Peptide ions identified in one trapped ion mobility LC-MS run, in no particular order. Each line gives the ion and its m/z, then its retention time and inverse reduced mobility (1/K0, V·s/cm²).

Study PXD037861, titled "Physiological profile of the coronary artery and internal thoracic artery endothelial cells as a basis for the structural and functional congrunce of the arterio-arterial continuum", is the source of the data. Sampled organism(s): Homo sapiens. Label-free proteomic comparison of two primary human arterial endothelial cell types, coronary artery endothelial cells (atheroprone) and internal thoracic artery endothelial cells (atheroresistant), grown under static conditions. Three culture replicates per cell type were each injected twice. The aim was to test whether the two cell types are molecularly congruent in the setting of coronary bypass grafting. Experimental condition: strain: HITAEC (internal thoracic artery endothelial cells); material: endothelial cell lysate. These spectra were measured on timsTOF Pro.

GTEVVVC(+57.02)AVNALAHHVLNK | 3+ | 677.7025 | 36.7 min | 0.940
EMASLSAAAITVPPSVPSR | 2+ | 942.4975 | 27.9 min | 1.135
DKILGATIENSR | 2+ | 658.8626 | 14.5 min | 0.965
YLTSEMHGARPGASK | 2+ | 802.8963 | 9.0 min | 1.052
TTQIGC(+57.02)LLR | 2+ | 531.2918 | 20.1 min | 0.861
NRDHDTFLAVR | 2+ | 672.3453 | 12.3 min | 0.966
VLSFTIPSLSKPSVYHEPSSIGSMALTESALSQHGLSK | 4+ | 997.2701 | 34.9 min | 1.200
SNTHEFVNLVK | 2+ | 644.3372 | 16.6 min | 0.978
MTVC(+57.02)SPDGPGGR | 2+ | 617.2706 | 10.5 min | 0.894
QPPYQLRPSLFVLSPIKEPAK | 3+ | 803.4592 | 31.2 min | 1.100
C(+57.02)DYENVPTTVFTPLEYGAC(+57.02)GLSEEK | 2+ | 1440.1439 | 36.3 min | 1.273
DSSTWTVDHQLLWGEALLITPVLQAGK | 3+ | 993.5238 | 46.7 min | 1.184
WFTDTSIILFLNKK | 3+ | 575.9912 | 39.0 min | 0.869
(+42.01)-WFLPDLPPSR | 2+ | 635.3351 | 25.0 min | 0.990
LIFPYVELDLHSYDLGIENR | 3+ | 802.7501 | 40.9 min | 0.956
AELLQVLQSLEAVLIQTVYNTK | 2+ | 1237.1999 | 47.9 min | 1.276
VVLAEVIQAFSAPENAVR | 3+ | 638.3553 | 41.7 min | 0.937
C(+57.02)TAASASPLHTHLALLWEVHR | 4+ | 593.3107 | 27.3 min | 0.887
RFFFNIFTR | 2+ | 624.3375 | 33.0 min | 0.939
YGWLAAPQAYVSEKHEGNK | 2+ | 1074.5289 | 22.1 min | 1.220
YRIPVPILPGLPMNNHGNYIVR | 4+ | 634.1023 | 34.5 min | 0.920
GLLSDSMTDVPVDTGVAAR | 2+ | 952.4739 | 28.3 min | 1.140
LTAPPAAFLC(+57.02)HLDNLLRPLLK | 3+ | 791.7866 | 46.5 min | 1.029
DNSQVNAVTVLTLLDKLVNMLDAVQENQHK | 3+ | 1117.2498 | 47.6 min | 1.272
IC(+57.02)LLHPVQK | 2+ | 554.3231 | 15.6 min | 0.927